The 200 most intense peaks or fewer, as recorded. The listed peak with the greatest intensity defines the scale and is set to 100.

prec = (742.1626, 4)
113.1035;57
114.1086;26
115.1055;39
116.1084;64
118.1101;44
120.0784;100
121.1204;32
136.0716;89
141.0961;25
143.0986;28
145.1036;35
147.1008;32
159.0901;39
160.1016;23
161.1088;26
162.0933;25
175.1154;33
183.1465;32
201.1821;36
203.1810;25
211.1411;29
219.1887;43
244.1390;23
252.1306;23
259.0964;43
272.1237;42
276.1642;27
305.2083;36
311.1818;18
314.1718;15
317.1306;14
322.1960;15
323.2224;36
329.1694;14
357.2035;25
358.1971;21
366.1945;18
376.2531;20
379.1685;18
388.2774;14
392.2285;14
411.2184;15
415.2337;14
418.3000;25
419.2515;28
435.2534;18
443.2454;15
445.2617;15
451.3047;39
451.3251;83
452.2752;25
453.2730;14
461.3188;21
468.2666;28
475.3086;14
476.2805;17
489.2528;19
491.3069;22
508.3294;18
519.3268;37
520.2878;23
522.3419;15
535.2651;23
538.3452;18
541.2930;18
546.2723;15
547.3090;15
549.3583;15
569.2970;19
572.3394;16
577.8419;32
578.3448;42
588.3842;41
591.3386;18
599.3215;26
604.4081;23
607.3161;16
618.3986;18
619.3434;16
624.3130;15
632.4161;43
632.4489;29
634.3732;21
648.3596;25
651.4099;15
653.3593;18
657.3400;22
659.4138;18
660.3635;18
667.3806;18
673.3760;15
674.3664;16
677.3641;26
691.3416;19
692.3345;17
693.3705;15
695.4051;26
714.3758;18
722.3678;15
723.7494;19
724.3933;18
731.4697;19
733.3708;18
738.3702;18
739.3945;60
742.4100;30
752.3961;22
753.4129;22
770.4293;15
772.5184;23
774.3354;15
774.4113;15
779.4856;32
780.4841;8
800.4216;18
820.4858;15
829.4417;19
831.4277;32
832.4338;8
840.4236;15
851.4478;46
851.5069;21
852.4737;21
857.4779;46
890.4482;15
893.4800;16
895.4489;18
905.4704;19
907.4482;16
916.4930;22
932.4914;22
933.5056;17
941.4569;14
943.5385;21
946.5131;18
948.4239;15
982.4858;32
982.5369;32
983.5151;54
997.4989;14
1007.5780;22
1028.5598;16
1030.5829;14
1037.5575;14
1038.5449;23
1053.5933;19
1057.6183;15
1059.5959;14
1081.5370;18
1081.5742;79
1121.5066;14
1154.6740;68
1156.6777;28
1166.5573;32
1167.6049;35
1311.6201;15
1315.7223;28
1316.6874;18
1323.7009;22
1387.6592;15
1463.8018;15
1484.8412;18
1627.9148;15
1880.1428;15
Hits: {"(+304.21)-FATNVSGVYAIGDVIPGPMLAHK(+304.21)": "good, 90%"}
Molecular formula: C122[13C]14H217N33[15N]2O36S | Theoretical neutral mass: 2964.6357 Da | Mass error: -4.8 ppm | Cleavages seen: 10 of 22 | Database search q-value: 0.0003 | Residues whose order the peaks leave open: F1-V8, Y9-G12, D13-V14, G17-P18
Interpreted peaks:
- y1, 451.33
- y2, 588.38
- y3, 659.41
- y4, 772.52
- y5++, 452.28
- y7, 1057.62
- y8, 1154.67
- y8++, 577.84
- y9++, 634.37
- y15++, 943.54
- b12, 1484.84
- tag reporter, 113.10
- tag reporter, 114.11
- tag reporter, 115.11
- tag reporter, 116.11
- tag reporter, 118.11
- tag reporter, 121.12
- y8++ isotope, 578.34

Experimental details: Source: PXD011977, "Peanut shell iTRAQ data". Sample from Arachis hypogaea. Recorded for this sample: run type: fraction series; material: shell; extract: high-pH reversed-phase peptide fraction; itraq channels: mixed treatment conditions. Enzyme: trypsin. Acquisition instrument: TripleTOF 5600.